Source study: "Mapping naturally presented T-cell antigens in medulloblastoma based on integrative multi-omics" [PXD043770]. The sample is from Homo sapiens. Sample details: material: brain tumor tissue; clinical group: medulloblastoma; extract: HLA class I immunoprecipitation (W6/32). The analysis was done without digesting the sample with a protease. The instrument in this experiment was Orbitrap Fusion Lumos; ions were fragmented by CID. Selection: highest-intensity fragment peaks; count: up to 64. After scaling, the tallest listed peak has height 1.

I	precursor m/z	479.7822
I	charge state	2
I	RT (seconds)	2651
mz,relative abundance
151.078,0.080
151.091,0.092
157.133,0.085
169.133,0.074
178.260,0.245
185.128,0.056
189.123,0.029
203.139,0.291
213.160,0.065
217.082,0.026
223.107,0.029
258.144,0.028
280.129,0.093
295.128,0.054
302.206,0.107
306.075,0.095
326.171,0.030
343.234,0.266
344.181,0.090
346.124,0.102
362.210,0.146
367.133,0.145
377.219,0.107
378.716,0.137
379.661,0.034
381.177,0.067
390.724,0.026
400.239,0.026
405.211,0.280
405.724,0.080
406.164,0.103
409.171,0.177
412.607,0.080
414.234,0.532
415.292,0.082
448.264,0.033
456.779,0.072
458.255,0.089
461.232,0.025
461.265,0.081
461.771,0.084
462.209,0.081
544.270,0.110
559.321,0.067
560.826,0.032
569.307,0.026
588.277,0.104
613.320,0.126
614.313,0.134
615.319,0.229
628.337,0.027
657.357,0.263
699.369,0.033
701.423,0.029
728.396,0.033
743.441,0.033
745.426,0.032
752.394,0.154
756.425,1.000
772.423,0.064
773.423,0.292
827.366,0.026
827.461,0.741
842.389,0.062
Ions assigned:
ion	m/z
y2-18	185.13
y2	203.14
int IV	213.16
b2	258.14
y3	302.21
b7^2+	378.72
b8-17^2+	405.72
b8^2+	414.23
y4	415.29
b5	544.27
b6	657.36
y7	701.42
b7	756.43
b8	827.46
Leading candidate: KETGQIVAI (0.99)
Molecular formula: C42H75N11O14
Calculated mass: 957.5495 Da
Mass error: +0.4 ppm
Share of listed intensity explained: 44%
Bond coverage: 5 of 8
Protein: Serine/threonine-protein kinase 4 (STK4, Q13043)
Protein's organism: Homo sapiens
Precursor neutral mass: 957.550 Da
Order taken from the database: K1-E2, T3-Q5